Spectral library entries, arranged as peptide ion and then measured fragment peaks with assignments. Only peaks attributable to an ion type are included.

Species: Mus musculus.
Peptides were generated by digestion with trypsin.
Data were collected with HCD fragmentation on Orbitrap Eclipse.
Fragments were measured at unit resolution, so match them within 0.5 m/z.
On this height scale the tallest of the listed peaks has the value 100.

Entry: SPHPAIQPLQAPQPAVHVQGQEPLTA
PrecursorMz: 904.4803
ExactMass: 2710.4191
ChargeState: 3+
m_z: [191.16, 304.20, 322.15, 366.12, 401.35, 414.79, 540.46, 731.34, 843.19, 935.43, 941.52, 998.97, 1027.70, 1069.44]
ab: [57, 23, 23, 21, 100, 37, 25, 67, 23, 33, 20, 24, 32, 30]
ann: ["y2", "y3", "b3", "b7++", "y4", "b8++", "y10++", "b7", "y8 or y24+++", "b18++", "b9", "b19++", "b20++", "b10"]
Estimated confidence: 99%